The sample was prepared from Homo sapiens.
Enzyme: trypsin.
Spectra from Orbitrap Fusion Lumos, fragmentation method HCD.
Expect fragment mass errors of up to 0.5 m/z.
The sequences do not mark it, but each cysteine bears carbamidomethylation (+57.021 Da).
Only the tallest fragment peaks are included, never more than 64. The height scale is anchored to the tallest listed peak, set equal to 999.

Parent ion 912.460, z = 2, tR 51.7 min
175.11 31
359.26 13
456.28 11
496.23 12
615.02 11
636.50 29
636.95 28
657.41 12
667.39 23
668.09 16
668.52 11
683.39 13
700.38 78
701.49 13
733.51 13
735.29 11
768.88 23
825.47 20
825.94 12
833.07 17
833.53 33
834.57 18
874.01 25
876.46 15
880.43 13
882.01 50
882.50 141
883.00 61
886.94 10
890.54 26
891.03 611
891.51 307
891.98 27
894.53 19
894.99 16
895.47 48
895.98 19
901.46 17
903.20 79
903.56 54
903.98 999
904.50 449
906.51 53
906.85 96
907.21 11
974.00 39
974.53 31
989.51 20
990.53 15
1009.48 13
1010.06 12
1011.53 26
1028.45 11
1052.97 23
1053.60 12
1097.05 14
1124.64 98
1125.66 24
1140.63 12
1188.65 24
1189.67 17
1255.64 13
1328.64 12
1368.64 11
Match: (+43.01)-QQREDITQSAQHALR (likely, 65%)
Fragment ions: {"y1": 175.11, "y9": 1011.53, "y10": 1124.64, "b5": 700.38, "b13²⁺": 768.88, "precursor-H2O²⁺": 903.56, "b5+i": 701.49, "y10+i": 1125.66}